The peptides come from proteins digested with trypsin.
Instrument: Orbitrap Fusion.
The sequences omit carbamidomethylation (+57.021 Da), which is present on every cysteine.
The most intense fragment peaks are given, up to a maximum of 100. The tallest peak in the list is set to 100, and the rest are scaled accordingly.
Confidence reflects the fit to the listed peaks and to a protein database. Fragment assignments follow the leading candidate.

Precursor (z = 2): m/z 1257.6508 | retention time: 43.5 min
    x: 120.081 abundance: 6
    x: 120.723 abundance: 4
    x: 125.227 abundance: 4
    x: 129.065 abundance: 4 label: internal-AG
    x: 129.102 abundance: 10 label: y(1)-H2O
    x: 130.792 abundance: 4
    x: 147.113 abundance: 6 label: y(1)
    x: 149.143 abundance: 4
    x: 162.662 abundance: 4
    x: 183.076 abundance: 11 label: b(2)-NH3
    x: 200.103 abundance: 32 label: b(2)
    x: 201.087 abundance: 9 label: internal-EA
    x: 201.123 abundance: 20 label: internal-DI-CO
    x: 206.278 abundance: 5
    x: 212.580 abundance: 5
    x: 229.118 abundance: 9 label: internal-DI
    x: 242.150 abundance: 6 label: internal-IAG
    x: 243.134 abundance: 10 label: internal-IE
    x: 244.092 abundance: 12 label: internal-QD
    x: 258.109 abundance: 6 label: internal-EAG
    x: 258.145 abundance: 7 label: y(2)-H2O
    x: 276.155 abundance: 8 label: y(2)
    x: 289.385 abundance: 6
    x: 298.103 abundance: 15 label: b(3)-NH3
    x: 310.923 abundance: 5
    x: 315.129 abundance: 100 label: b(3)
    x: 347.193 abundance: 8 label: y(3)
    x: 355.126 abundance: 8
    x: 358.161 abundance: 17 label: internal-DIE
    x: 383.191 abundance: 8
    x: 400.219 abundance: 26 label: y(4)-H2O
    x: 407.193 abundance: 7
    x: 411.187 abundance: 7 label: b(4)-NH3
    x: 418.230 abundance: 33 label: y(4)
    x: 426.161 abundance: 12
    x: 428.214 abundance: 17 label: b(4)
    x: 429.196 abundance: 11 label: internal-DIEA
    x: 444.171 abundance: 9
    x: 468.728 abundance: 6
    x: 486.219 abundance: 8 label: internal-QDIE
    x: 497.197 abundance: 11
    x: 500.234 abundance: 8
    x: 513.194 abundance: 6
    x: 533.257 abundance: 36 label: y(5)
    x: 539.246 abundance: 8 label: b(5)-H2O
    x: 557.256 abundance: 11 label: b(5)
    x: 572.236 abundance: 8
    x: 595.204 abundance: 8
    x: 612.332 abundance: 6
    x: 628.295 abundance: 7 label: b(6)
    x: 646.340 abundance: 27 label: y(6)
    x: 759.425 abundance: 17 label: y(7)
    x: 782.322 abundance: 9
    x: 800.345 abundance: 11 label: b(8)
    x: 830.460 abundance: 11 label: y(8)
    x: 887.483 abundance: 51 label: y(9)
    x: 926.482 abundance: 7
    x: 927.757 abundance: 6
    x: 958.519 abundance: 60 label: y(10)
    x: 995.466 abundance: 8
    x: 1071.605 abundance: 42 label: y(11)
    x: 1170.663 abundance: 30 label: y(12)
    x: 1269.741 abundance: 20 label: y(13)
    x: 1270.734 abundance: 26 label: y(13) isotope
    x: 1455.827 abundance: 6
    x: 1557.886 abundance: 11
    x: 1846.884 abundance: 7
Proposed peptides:
* AQDIEAGDGTTSVVVIAGALLDAAEK, confident
Share of listed intensity explained: 79% | Bonds covered: 19 of 25 | Precursor neutral mass: 2513.287 Da